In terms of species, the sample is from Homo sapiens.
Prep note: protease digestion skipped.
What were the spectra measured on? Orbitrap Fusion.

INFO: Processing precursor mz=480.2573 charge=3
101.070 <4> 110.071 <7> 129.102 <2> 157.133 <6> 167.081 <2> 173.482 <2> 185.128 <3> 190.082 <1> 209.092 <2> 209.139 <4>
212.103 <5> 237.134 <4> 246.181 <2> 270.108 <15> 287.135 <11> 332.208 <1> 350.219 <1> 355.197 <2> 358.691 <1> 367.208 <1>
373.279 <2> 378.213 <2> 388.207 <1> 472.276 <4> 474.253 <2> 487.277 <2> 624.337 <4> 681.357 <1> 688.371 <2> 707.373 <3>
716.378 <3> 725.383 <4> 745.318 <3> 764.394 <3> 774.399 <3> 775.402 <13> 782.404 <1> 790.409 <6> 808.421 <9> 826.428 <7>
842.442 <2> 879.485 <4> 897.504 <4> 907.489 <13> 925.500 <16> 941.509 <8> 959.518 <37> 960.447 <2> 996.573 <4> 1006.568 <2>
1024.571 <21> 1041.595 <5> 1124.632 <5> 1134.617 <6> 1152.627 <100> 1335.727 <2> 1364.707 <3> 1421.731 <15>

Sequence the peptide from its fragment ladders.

From precursor m/z 480.2573 and charge 3+, the neutral mass comes to 1437.750 Da.

b series from the N-terminal end, starting value H+ (1.007):
b2 237.134: +236.127 = possibly H + V (order not shown)
b3 350.219: +113.085 = L/I
b4 487.277: +137.058 = H
b5 624.337: +137.060 = H
b6 725.383: +101.046 = T
b7 826.428: +101.045 = T
b8 925.500: +99.072 = V
b9 1024.571: +99.071 = V
b10 1152.627: +128.056 = Q
The gap from the last b ion to the whole peptide (MH+, less water) is 268.12, which corresponds to an unread stretch

Result: <gap 236.127>LHHTTVVQ<gap 268.12>, incomplete where a mass is shown. L stands for leucine or isoleucine, which have the same mass.

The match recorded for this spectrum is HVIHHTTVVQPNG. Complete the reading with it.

The gap of 236.127 is HV, calculated 236.127.
The gap of 268.12 is PNG, calculated 268.117.
The whole peptide comes to 1437.748 Da, against 1437.750 measured.

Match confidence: 99%
Marked peaks: imm Q at 101.07, imm H at 110.07, y2 at 190.08, a2 at 209.14, int PN at 212.10, b2 at 237.13, y3-NH3 at 270.11, y3 at 287.14, b3-H2O at 332.21, b3 at 350.22, int IHH at 388.21, prec-H2O^3 at 474.25, b4 at 487.28, b5 at 624.34, b6-H2O at 707.37, b6 at 725.38, b7-H2O at 808.42, b7 at 826.43, a8 at 897.50, b8-H2O at 907.49, b8 at 925.50, a9 at 996.57, b9 at 1024.57, a10 at 1124.63, b10-H2O at 1134.62, b10 at 1152.63